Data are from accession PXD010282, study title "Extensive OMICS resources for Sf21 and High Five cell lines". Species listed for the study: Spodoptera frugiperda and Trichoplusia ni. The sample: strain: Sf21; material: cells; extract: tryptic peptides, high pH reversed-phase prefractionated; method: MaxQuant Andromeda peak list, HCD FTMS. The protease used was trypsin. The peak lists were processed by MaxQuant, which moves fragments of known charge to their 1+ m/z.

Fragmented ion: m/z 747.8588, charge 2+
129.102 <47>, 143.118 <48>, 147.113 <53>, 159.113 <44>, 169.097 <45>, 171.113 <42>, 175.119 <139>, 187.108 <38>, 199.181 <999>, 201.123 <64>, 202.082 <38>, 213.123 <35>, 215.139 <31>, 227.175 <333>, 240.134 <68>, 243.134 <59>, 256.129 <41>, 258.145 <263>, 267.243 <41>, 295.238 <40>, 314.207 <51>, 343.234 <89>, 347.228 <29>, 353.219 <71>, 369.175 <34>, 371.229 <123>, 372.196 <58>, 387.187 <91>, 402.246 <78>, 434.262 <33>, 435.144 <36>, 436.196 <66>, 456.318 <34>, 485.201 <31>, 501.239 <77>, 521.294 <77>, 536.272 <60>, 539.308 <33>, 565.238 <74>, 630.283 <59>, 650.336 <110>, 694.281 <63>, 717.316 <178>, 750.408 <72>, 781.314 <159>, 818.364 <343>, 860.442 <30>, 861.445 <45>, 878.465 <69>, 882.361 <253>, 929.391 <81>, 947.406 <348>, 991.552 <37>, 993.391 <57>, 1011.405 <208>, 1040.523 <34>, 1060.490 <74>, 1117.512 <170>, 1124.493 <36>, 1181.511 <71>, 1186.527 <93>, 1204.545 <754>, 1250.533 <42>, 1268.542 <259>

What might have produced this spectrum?
1) IISGLETSEENM(ox)R, probability 0.99

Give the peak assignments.
m/z 175.12: y_1
m/z 436.20: y_3
m/z 565.24: y_4
m/z 694.28: y_5
m/z 781.31: y_6
m/z 882.36: y_7
m/z 1011.41: y_8
m/z 1124.49: y_9
m/z 1181.51: y_10
m/z 1268.54: y_11
m/z 227.18: b_2
m/z 314.21: b_3
m/z 371.23: b_4
m/z 372.20: y_3-CH4SO
m/z 501.24: y_4-CH4SO
m/z 630.28: y_5-CH4SO
m/z 717.32: y_6-CH4SO
m/z 818.36: y_7-CH4SO
m/z 947.41: y_8-CH4SO
m/z 993.39: y_8-H2O
m/z 1060.49: y_9-CH4SO
m/z 1117.51: y_10-CH4SO
m/z 1204.55: y_11-CH4SO
m/z 1250.53: y_11-H2O
m/z 353.22: b_4-H2O
m/z 199.18: a_2
m/z 343.23: a_4
m/z 143.12: GL-CO internal
m/z 171.11: GL internal
m/z 201.12: IS internal
m/z 215.14: LE-CO internal
m/z 240.13: ISG-H2O internal
m/z 243.13: LE internal
m/z 258.15: ISG internal
m/z 387.19: SGLE internal

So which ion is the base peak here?
That peak, m/z 199.181, is a_2: the first 2 residues (II), charge 1+, minus CO.

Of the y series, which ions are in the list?
y1, y3, y4, y5, y6, y7, y8, y9, y10 and y11.

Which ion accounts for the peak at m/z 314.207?
Ion: b_3. m/z: 314.207. Corresponds to the first 3 residues (IIS), charge 1+.

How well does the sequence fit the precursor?
From the calculated m/z, 747.8589, an error of -0.1 ppm follows.